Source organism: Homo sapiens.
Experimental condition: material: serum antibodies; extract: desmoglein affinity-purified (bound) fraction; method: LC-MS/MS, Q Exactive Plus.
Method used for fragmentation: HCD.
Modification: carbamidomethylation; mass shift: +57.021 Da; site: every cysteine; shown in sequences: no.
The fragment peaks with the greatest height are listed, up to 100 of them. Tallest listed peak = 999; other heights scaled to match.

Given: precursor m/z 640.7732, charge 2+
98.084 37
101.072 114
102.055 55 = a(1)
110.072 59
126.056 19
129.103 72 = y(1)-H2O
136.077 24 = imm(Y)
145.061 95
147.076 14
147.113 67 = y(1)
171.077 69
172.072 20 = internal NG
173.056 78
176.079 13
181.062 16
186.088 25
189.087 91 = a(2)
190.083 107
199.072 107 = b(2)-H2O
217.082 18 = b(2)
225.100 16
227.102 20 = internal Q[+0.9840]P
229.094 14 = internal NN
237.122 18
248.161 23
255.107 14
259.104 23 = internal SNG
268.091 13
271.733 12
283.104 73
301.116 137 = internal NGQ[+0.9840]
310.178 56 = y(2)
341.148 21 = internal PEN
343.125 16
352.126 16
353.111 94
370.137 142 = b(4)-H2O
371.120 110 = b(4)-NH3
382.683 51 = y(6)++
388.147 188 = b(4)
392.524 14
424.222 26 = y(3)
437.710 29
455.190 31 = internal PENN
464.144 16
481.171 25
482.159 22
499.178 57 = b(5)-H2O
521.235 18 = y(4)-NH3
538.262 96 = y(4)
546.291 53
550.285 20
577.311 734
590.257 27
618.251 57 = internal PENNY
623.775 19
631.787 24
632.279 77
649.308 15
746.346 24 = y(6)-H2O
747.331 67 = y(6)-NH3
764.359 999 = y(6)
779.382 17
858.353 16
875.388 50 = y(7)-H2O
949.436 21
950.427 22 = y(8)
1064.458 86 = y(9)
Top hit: ESNGQ[+0.9840]PENNYK
Confidence: 85%
Other possibilities: ESN[+0.9840]GQPENNYK, 10%
These differ only in where the modification sits.
PTMs: deamidation on Q5
Share of listed intensity explained: 57%
Backbone bonds with an ion: 8 of 10
Residues the ladder does not order: E1-S2, P6-E7